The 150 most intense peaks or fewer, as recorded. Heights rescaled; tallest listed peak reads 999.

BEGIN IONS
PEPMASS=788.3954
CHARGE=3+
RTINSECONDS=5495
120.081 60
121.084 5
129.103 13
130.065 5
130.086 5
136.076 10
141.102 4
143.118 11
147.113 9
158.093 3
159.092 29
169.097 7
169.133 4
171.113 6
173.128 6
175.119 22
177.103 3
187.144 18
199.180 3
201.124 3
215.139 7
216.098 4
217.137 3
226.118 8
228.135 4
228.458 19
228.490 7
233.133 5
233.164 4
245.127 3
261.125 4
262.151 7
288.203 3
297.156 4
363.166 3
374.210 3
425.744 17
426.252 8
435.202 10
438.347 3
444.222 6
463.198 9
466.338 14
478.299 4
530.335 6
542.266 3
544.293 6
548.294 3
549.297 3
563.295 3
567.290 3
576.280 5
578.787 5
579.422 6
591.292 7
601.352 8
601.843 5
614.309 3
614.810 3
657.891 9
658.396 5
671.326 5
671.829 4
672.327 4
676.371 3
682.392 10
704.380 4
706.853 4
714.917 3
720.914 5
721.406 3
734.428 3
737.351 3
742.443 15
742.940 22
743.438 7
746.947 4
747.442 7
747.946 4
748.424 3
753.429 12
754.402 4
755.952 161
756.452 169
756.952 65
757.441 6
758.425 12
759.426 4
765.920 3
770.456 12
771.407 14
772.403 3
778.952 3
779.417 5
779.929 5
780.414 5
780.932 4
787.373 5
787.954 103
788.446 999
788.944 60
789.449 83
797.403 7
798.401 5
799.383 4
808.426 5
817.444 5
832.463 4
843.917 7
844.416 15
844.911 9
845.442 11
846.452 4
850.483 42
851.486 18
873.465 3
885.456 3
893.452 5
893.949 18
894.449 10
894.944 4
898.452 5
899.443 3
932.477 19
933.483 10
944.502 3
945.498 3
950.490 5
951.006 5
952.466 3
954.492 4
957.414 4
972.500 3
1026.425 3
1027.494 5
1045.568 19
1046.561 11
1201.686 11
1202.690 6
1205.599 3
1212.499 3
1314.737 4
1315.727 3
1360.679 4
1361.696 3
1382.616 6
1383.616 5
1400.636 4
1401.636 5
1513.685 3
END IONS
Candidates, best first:
#1 GLWSAFHVENGDSLPAGFAFLK | 0.99
Monoisotopic mass: 2362.1746 Da
Error: -4.3 ppm
Share of listed intensity explained: 11%
Cleavages seen: 11 of 21
Species: Homo sapiens
Neutral mass: 2362.164 Da
Fragment assignments:
* 147.113 = y1
* 478.299 = y4
* 682.392 = y6
* 753.429 = y7
* 850.483 = y8
* 425.744 = y8++
* 171.113 = b2
* 444.222 = b4
* 799.383 = b7
* 898.452 = b8
* 1027.494 = b9
* 1400.636 = b13
* 1513.685 = b14
* 129.103 = y1-H2O
* 130.086 = y1-NH3
* 1205.599 = y12-NH3
* 1382.616 = b13-H2O
* 143.118 = a2
* 226.118 = internal PAG
* 591.292 = internal PAGFAF
* 120.081 = imm(F)
* 159.092 = imm(W)
* 121.084 = imm(F) isotope
* 851.486 = y8 isotope
* 1383.616 = b13-H2O isotope
* 1401.636 = b13 isotope

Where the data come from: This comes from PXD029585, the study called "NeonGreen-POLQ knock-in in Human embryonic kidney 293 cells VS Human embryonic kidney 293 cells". The sample was obtained from Homo sapiens. Recorded for this sample: strain: HEK-293T; material: nuclear extract; extract: mNeonGreen-Trap immunoprecipitation. Proteolytic enzyme: trypsin. Setup: Orbitrap Exploris 480, HCD.